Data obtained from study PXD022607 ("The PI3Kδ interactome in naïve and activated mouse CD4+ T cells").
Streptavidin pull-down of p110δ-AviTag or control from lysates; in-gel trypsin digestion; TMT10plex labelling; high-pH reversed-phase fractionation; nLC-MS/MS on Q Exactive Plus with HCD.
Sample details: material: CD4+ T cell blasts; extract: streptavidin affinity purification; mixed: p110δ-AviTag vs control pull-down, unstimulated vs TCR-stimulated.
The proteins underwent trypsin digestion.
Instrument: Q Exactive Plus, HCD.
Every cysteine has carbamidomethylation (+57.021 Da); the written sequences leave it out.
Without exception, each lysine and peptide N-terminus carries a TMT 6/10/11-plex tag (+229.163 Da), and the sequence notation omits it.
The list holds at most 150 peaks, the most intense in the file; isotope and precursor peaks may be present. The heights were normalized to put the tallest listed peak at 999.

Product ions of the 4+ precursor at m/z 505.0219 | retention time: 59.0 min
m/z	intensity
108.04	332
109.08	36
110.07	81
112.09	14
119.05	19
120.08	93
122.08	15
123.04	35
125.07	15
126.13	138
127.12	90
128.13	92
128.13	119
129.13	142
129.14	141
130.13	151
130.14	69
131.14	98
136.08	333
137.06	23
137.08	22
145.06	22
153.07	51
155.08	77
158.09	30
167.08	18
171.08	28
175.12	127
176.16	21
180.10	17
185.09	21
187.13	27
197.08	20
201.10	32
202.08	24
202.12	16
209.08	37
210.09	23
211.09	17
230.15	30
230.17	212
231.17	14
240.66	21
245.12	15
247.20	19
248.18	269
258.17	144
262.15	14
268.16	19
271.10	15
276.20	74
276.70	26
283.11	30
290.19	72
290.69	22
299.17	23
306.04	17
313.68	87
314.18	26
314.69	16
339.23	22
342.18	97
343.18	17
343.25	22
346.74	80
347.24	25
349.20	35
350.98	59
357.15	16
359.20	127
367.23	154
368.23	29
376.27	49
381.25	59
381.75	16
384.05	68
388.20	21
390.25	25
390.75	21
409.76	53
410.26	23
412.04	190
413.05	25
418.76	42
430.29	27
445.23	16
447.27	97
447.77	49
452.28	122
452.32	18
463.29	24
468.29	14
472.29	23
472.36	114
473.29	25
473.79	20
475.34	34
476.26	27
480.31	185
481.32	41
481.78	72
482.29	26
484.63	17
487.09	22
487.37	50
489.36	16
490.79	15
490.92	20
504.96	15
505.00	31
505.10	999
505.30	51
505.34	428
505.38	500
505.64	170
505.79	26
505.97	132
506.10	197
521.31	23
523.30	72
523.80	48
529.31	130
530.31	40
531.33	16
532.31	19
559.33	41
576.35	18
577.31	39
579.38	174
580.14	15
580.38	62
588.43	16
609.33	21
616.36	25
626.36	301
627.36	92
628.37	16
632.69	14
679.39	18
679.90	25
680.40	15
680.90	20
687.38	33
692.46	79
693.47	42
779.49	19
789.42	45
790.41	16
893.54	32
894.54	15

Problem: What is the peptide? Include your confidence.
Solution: HIVLSGGSTM(+15.99)YPGLPSR
Match confidence: 99%

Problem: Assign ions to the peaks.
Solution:
110.07: Imm-H
112.09: Imm-R-NH3
126.13: reporter
127.12: reporter
128.13: reporter
128.13: reporter
129.13: reporter
129.14: reporter
130.13: reporter
130.14: reporter
131.14: reporter
136.08: Imm-Y
137.08: Imm-Y isotope
145.06: SG internal
155.08: PG internal
158.09: y1-NH3
167.08: PS-H2O internal
175.12: y1
180.10: y3^2+
185.09: PS internal
202.08: SGG internal
230.17: whole tag
231.17: whole tag isotope
240.66: b2^2+
245.12: y2-NH3
262.15: y2
268.16: PGL internal
290.19: b3^2+
290.69: b3^2+ isotope
313.68: y6^2+
314.18: y6^2+ isotope
314.69: y6^2+ 2nd isotope
339.23: a1
342.18: y3-NH3
343.18: y3-NH3 isotope
346.74: b4^2+
347.24: b4^2+ isotope
359.20: y3
367.23: b1
368.23: b1 isotope
381.25: b5-H2O^2+
381.75: b5-H2O^2+ isotope
390.25: b5^2+
390.75: b5^2+ isotope
409.76: b6-H2O^2+
410.26: b6-H2O^2+ isotope
418.76: b6^2+
447.27: b7^2+
447.77: b7^2+ isotope
452.32: a2
472.29: y4
480.31: b2
481.32: b2 isotope
481.78: b8-H2O^2+
482.29: b8-H2O^2+ isotope
490.79: b8^2+
529.31: y5
530.31: y5 isotope
532.31: b9-H2O^2+
579.38: b3
580.38: b3 isotope
609.33: y6-NH3
626.36: y6
627.36: y6 isotope
628.37: y6 2nd isotope
692.46: b4
693.47: b4 isotope
779.49: b5
789.42: y7
893.54: b7
894.54: b7 isotope